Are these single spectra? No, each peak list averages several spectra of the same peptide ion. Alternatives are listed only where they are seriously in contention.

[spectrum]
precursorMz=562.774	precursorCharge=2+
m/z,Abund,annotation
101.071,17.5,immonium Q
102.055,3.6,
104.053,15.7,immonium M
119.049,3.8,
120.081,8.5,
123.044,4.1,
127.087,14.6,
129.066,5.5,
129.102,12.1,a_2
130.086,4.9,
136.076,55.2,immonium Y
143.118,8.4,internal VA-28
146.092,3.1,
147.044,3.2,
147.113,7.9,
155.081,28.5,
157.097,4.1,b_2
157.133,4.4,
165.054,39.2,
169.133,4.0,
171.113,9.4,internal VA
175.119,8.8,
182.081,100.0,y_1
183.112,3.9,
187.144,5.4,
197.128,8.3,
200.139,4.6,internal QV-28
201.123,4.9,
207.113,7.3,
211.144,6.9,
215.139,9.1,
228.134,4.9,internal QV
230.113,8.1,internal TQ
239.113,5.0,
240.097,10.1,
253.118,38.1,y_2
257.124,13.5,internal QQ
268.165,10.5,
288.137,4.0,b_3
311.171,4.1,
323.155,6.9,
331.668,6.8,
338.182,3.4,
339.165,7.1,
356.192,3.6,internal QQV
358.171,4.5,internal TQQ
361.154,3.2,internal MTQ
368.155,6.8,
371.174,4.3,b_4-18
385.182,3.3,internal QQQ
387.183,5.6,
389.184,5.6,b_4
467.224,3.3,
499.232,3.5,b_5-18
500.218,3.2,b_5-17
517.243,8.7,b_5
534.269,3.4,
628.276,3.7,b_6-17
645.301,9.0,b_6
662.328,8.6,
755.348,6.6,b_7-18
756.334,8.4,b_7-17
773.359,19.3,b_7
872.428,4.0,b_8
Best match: VGMTQQQVAY
Estimated confidence: 99%
Modifications: none
Formula: C48H77N13O16S
Monoisotopic mass: 1123.5332 Da
Matched intensity: 59%
Organism: Escherichia coli

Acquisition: Taxon: Escherichia coli. For these spectra the fragmentation method was HCD.